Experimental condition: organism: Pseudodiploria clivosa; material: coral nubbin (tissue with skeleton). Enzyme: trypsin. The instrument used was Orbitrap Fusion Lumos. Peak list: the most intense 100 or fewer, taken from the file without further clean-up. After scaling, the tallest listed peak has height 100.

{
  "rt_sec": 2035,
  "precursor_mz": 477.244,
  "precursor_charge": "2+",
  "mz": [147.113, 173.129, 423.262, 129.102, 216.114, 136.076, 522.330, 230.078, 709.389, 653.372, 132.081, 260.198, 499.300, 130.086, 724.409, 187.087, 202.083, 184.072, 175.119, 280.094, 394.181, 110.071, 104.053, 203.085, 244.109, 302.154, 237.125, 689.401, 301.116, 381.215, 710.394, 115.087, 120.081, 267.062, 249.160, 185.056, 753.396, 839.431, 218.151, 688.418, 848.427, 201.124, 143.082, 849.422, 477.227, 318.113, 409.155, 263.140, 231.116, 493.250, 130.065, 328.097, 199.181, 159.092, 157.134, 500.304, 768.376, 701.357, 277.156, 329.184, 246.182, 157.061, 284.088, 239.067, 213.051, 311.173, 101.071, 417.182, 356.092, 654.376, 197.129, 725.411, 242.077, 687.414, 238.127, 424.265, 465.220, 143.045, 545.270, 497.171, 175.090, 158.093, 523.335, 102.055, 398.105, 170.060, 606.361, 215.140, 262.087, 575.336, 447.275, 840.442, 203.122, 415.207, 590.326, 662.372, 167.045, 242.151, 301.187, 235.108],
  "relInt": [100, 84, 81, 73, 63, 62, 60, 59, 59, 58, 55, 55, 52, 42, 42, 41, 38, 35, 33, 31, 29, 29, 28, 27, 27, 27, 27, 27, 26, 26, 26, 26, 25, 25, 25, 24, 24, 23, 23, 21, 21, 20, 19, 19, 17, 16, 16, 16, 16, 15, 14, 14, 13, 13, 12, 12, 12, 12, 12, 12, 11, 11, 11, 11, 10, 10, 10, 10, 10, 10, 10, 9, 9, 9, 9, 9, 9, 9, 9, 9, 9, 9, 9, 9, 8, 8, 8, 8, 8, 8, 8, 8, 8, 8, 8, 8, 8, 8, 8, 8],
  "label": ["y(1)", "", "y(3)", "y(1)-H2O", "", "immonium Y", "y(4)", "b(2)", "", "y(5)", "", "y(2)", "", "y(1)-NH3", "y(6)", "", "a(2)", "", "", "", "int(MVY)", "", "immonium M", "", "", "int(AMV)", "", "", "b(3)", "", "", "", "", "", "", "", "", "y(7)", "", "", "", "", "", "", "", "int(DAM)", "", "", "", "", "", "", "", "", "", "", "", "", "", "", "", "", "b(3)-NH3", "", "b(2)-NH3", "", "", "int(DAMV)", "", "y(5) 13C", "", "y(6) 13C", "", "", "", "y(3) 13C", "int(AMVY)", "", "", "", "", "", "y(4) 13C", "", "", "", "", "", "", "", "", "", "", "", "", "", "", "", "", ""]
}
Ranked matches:
1. NDAMVYLK (high, 99%)
Mods: none | Chemical formula: C42H68N10O13S | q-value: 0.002 | Residues whose order the peaks leave open: none